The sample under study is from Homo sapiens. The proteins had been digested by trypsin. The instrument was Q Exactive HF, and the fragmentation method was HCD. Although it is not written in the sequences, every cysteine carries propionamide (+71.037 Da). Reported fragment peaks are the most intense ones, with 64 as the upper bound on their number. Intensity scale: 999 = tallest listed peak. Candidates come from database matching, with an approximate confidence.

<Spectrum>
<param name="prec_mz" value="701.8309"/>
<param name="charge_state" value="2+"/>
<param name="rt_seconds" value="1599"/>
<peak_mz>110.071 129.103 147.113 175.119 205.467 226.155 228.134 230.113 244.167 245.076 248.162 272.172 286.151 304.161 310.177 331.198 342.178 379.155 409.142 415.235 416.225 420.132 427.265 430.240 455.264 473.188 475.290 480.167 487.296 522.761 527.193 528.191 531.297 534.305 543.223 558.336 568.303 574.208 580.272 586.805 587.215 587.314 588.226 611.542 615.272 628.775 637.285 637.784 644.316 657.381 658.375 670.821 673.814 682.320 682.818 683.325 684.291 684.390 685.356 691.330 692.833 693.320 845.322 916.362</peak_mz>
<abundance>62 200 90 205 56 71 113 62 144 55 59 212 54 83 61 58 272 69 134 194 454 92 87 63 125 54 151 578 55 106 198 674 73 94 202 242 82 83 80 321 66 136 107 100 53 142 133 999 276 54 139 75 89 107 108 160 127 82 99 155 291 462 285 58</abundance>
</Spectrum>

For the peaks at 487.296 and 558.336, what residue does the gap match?
Difference 71.040, in line with alanine (A) (residue mass 71.037).

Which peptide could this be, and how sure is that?
DDEVDRDAPSRK
Chance of being right: 98%

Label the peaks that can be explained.
| m/z | ion |
|---|---|
| 147.113 | y_1 |
| 487.296 | y_4 |
| 558.336 | y_5 |
| 415.235 | y_7^2 |
| 586.805 | y_10^2 |
| 644.316 | y_11^2 |
| 845.322 | b_7 |
| 916.362 | b_8 |
| 628.775 | b_11^2 |
| 129.103 | y_1-18 |
| 692.833 | precursor-18^2 |
| 693.320 | precursor-17^2 |

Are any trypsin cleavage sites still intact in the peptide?
Cleavage did not occur after R6 and R11; the total is 2.